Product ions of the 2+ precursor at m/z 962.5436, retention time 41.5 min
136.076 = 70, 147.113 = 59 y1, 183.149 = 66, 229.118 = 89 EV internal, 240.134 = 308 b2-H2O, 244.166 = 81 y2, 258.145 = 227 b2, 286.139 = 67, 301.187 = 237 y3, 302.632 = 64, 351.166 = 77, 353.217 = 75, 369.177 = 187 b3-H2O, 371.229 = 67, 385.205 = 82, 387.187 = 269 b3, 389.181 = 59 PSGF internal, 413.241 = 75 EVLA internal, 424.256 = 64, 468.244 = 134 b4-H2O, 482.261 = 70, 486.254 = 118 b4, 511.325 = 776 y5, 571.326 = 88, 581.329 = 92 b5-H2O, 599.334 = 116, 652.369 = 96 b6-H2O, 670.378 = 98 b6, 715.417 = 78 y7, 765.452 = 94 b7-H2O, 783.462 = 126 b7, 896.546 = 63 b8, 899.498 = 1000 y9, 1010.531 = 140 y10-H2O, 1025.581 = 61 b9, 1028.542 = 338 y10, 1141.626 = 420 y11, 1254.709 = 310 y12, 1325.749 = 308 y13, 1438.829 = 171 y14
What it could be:
1. EKEVLALLEPSGFPIGPK (99%)
Modified residues: none
Formula: C90H146N20O26
Monoisotopic mass: 1923.0717 Da
Intensity explained: 87%
Protein match: Lipase maturation factor (EmuJ_000995800, A0A068YFY9)
Location: 507-524
Observed mass: 1923.073 Da
Stretches of unproven order: E1-K2, P10-S11, G12-F13, P14-I15

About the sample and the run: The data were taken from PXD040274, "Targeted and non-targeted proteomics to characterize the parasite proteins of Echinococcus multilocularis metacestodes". The sample was prepared from Echinococcus multilocularis. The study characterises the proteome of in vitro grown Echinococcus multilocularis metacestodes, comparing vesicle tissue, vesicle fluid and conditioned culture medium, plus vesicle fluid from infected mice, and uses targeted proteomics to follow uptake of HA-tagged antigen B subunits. Recorded for this sample: material: metacestode vesicle tissue; method: nanoLC C18, Q Exactive, data-dependent label-free. The proteins underwent trypsin digestion. The method of fragmentation was HCD.